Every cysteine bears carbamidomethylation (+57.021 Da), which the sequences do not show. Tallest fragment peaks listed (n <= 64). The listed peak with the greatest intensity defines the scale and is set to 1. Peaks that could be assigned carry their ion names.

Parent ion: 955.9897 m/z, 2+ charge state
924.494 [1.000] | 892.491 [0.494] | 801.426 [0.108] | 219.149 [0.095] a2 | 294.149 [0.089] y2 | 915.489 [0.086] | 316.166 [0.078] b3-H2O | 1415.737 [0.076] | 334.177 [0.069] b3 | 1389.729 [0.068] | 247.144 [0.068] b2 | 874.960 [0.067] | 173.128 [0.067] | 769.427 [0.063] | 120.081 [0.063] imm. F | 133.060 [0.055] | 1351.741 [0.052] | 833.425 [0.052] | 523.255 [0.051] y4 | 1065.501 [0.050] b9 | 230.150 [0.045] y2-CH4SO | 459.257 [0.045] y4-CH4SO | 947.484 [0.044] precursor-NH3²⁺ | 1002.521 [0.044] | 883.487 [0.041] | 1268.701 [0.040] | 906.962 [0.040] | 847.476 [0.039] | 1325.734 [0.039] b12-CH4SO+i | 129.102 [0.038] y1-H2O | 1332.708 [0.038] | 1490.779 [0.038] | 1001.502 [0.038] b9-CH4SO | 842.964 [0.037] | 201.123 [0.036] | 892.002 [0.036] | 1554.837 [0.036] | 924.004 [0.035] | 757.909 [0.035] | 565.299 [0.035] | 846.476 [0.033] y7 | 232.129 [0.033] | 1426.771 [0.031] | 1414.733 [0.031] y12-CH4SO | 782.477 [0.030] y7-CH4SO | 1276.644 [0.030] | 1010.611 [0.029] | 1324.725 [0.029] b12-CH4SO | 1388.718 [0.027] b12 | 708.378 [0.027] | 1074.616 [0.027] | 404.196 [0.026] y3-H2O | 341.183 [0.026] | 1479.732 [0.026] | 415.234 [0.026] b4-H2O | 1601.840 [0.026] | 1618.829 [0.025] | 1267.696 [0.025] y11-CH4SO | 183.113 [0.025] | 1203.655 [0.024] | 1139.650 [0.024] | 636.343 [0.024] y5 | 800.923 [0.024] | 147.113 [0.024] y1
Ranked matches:
#1 VFSVM[+15.9949]EEARPLLTQM[+15.9949]K [90%]
Modifications: oxidation on M5 and oxidation on M15
Formula: C83H139N21O26S2
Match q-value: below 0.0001
Protein match: Protein TRIGALACTOSYLDIACYLGLYCEROL 2 (KIW84_020685, A0A9D5B2Y1)
Location: 270-285
Protein's organism: Pisum sativum

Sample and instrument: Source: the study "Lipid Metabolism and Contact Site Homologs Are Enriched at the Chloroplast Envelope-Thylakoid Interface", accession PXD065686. Organism: Lathyrus oleraceus. Sample details: material: chloroplast membrane fraction; extract: sucrose gradient membrane fraction, in-gel tryptic digest. The protease here was trypsin. Data were collected on Orbitrap Eclipse.